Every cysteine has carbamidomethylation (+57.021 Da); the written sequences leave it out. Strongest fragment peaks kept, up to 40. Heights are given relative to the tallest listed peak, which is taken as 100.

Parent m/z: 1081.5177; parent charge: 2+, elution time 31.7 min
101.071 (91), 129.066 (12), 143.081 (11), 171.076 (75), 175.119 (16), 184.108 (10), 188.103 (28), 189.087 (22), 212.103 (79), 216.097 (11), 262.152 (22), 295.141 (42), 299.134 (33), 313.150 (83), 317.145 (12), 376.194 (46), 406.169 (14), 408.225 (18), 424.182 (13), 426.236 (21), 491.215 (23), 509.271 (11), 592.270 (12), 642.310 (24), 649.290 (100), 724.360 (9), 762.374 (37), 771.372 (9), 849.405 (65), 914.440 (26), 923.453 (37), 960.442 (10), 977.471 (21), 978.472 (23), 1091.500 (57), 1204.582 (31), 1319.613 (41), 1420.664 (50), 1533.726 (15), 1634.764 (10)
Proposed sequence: STQPNTLTDINQSLGTDNSR
Est. probability: 99%
Alternatives: nothing close
Theoretical neutral mass: 2161.0247 Da | Mass error: -1.8 ppm | Intensity explained: 91% | Cleavages seen: 15 of 19 | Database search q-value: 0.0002 | Protein: Proteoglycan 4 isoform X1 (LOC106584136, A0A1S3PA95) | Location: 482-501
Peaks accounted for:
y1 +R	175.119
y2 +S	262.152
y3 +N	376.194
y4 +D	491.215
y5 +T	592.270
y6 +G	649.290
y7 +L	762.374
y8 +S	849.405
y9 +Q	977.471
y10 +N	1091.500
y11 +I	1204.582
y12 +D	1319.613
y13 +T	1420.664
y17^2+	923.453
b2 +ST	189.087
b3 +Q	317.145
y9-NH3	960.442
y17-H2O^2+	914.440
y18-H2O^2+	978.472
b2-H2O	171.076
b3-H2O	299.134
b7-H2O	724.360
int PN-CO	184.108
int NT-CO	188.103
int PN	212.103
int NT	216.097
int PNT-H2O	295.141
int PNT	313.150
int PNTL	426.236
int PNTLTD	642.310
Q immonium	101.071

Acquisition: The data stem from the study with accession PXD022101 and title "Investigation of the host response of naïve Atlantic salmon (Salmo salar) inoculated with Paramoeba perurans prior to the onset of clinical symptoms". Sample: Salmo salar. The sample: material: blood serum. Protein digestion was performed with trypsin. How were the spectra acquired? On Q Exactive, using HCD.